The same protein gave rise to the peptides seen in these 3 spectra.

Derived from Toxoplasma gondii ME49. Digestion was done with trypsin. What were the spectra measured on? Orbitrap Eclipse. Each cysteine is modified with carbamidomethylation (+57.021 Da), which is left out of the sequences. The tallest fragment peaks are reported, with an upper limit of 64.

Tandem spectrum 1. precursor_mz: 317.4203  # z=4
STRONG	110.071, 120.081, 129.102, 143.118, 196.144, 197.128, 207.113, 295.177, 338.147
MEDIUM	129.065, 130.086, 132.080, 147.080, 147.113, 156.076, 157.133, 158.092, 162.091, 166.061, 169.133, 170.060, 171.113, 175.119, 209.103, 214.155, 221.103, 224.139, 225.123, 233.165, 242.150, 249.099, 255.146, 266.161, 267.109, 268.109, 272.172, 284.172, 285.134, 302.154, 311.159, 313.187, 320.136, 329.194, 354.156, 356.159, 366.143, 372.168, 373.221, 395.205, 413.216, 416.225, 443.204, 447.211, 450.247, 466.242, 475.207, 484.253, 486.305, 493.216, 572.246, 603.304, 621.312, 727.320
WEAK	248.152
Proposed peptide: QIAVSFHAEHK [firm, 99%]
Fragment annotation: [(110.071, "imm H"), (120.081, "imm F"), (207.113, "y3 2+"), (143.118, "internal AV-CO"), (129.102, "y1-H2O"), (295.177, "b3-H2O"), (338.147, "internal HAE"), (147.113, "y1"), (320.136, "internal HAE-H2O"), (284.172, "y2"), (266.161, "y2-H2O"), (130.086, "y1-NH3"), (224.139, "b2-H2O"), (484.253, "y4"), (621.312, "y5"), (209.103, "internal HA"), (311.159, "y5 2+"), (302.154, "y5-H2O 2+"), (354.156, "internal SFH-H2O"), (372.168, "internal SFH"), (285.134, "internal FH"), (267.109, "internal EH"), (214.155, "a2"), (466.242, "y4-H2O"), (249.099, "internal EH-H2O"), (395.205, "y3-H2O"), (443.204, "internal SFHA"), (162.091, "y4 3+"), (475.207, "internal HAEH"), (171.113, "internal AV"), (603.304, "y5-H2O"), (313.187, "b3"), (225.123, "b2-NH3"), (242.150, "b2"), (413.216, "y3")]

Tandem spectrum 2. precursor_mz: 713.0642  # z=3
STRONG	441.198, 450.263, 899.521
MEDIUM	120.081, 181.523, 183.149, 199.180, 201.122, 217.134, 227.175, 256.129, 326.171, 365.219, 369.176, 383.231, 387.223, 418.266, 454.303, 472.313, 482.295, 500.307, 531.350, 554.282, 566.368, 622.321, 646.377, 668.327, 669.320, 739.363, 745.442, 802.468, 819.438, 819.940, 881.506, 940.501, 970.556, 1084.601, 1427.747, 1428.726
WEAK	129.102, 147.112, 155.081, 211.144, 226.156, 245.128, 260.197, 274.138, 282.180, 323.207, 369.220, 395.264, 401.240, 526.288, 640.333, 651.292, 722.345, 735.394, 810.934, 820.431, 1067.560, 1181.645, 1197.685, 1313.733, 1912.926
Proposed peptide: LLSSVPIDDLNAPGVDIGTLK [firm, 99%]
Fragment annotation: [(899.521, "y9"), (450.263, "y9 2+"), (441.198, "internal PIDD"), (802.468, "y8"), (199.180, "a2"), (668.327, "internal PIDDLN"), (531.350, "y5"), (227.175, "b2"), (1084.601, "y11"), (970.556, "y10"), (369.176, "internal PGVD"), (646.377, "y6"), (418.266, "y4"), (256.129, "internal SSV-H2O"), (183.149, "internal PI-CO"), (387.223, "internal LSSV"), (500.307, "b5"), (482.295, "b5-H2O"), (819.940, "y16 2+ iso1"), (554.282, "internal PIDDL"), (326.171, "internal PID"), (745.442, "y7"), (881.506, "y9-H2O"), (472.313, "a5"), (819.438, "y16 2+"), (383.231, "b4-H2O"), (940.501, "b9"), (1427.747, "y14"), (201.122, "y4-NH3 2+"), (260.197, "y2"), (810.934, "y16-NH3 2+"), (155.081, "internal PG"), (147.112, "y1"), (274.138, "internal SSV"), (129.102, "y1-H2O"), (1197.685, "y12"), (211.144, "internal PI"), (401.240, "b4")]

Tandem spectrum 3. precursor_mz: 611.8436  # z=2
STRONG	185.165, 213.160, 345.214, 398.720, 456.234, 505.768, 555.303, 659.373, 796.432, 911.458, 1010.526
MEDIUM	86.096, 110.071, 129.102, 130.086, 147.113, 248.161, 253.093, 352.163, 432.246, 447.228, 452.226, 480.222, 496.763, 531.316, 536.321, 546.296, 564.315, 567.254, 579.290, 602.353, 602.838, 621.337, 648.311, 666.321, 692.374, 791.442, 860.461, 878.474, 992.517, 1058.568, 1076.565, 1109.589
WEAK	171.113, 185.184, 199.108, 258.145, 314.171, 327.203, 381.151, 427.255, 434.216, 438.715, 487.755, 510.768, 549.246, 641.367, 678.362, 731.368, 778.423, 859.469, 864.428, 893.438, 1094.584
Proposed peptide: IVVDHGAVSPTK [firm, 99%]
Fragment annotation: [(1010.526, "y10"), (505.768, "y10 2+"), (185.165, "a2"), (213.160, "b2"), (911.458, "y9"), (555.303, "y11 2+"), (659.373, "y7"), (796.432, "y8"), (398.720, "y8 2+"), (345.214, "y3"), (456.234, "y9 2+"), (860.461, "b9-H2O"), (432.246, "y4"), (878.474, "b9"), (791.442, "b8"), (147.113, "y1"), (692.374, "b7"), (602.838, "precursor-H2O 2+"), (496.763, "y10-H2O 2+"), (86.096, "imm L/I"), (536.321, "a5"), (129.102, "y1-H2O"), (602.353, "y6"), (130.086, "y1-NH3"), (531.316, "y5"), (248.161, "y2"), (992.517, "y10-H2O"), (564.315, "b5"), (1058.568, "b11-H2O"), (1109.589, "y11"), (621.337, "b6"), (110.071, "imm H"), (447.228, "y9-H2O 2+"), (352.163, "internal VDH"), (1076.565, "b11"), (253.093, "internal DH"), (427.255, "b4"), (327.203, "y3-H2O"), (199.108, "internal PT"), (641.367, "y7-H2O"), (778.423, "y8-H2O"), (381.151, "internal DHGA"), (171.113, "internal AV"), (314.171, "internal VVD"), (258.145, "internal AVS")]

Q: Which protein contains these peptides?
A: Rhoptry neck protein RON8 (RON8, S8F1T4).